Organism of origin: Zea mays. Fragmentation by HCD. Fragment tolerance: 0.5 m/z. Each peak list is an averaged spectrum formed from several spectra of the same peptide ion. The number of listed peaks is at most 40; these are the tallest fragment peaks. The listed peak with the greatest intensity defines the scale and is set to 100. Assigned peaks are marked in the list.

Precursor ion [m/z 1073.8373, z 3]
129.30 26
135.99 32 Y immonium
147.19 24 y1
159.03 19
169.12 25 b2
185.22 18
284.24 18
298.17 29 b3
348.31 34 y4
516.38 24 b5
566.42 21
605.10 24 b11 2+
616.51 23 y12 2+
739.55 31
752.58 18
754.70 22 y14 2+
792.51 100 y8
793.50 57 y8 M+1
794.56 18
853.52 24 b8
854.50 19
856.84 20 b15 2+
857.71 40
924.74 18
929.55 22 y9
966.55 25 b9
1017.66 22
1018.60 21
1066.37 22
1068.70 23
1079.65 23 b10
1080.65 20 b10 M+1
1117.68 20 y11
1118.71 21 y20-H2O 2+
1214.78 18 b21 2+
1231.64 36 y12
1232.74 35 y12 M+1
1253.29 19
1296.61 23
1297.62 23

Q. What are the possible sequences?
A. PAESMISHIIEMEEDYINTSHPSFIGGSK
Match confidence: secure, 99%